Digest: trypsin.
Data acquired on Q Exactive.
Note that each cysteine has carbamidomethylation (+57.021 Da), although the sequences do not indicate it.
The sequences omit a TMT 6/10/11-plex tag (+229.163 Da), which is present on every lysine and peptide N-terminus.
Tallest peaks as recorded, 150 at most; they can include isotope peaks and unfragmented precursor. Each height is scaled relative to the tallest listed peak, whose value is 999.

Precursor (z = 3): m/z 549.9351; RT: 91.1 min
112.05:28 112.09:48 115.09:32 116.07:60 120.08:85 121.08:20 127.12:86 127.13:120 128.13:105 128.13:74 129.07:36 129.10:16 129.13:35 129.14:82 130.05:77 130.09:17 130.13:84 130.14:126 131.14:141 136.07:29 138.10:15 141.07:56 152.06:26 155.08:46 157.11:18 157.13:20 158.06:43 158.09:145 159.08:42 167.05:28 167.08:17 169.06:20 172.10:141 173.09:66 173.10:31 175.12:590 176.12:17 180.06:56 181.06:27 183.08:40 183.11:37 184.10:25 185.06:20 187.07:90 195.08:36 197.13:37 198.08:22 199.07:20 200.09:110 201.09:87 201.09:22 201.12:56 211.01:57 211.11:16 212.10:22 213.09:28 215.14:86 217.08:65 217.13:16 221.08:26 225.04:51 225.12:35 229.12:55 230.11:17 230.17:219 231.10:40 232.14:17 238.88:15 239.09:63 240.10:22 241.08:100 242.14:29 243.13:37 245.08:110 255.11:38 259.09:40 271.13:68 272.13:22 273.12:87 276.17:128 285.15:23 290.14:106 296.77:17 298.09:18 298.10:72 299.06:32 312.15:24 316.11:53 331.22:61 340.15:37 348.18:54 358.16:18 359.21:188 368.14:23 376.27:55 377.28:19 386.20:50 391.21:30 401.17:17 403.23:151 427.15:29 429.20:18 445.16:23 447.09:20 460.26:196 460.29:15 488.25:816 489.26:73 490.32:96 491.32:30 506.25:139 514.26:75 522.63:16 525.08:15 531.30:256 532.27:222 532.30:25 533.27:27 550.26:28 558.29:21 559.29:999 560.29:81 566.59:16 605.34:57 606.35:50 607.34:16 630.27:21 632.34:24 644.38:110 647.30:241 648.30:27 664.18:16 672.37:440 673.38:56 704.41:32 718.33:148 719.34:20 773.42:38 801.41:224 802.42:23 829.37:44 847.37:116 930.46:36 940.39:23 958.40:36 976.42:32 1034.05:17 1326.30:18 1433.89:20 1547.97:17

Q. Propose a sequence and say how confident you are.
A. {"EEALEEADELDR": "very high"}

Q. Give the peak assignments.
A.
| m/z | ion |
|---|---|
| 112.09 | immonium R-NH3 |
| 127.12 | reporter |
| 127.13 | reporter |
| 128.13 | reporter |
| 128.13 | reporter |
| 129.13 | reporter |
| 129.14 | reporter |
| 130.13 | reporter |
| 130.14 | reporter |
| 131.14 | reporter |
| 157.11 | y1-H2O+ |
| 158.09 | y1-NH3+ |
| 159.08 | internal-AD-CO |
| 173.09 | internal-EA-CO |
| 175.12 | y1+ |
| 176.12 | y1+ isotope |
| 183.08 | internal-EA-H2O |
| 187.07 | internal-AD |
| 201.09 | internal-EA |
| 201.12 | internal-LD-CO |
| 215.14 | internal-LE-CO |
| 217.08 | internal-DE-CO |
| 225.12 | internal-LE-H2O |
| 229.12 | internal-LD |
| 230.17 | whole tag |
| 231.10 | internal-EE-CO |
| 241.08 | internal-EE-H2O |
| 243.13 | internal-LE |
| 245.08 | internal-DE |
| 259.09 | internal-EE |
| 272.13 | y2-H2O+ |
| 273.12 | y2-NH3+ |
| 290.14 | y2+ |
| 298.10 | internal-EAD-H2O |
| 316.11 | internal-EAD |
| 331.22 | a1+ |
| 340.15 | internal-DEL-H2O |
| 358.16 | internal-DEL |
| 359.21 | b1+ |
| 386.20 | y3-NH3+ |
| 403.23 | y3+ |
| 429.20 | internal-ADEL |
| 445.16 | internal-EEAD |
| 460.26 | a2+ |
| 488.25 | b2+ |
| 489.26 | b2+ isotope |
| 514.26 | y4-H2O+ |
| 531.30 | a3+ |
| 532.27 | y4+ |
| 532.30 | a3+ isotope |
| 533.27 | y4+ isotope |
| 559.29 | b3+ |
| 560.29 | b3+ isotope |
| 630.27 | y5-NH3+ |
| 644.38 | a4+ |
| 647.30 | y5+ |
| 648.30 | y5+ isotope |
| 672.37 | b4+ |
| 673.38 | b4+ isotope |
| 718.33 | y6+ |
| 719.34 | y6+ isotope |
| 773.42 | a5+ |
| 801.41 | b5+ |
| 802.42 | b5+ isotope |
| 829.37 | y7-H2O+ |
| 847.37 | y7+ |
| 930.46 | b6+ |
| 958.40 | y8-H2O+ |
| 976.42 | y8+ |

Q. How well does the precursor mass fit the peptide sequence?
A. From the calculated m/z, 549.9352, an error of -0.2 ppm follows.

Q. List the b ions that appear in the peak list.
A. b1, b2, b3, b4, b5 and b6.

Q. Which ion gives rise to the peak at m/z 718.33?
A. The signal at m/z 718.33 corresponds to y6+, namely the last 6 residues (ADELDR), charge 1+.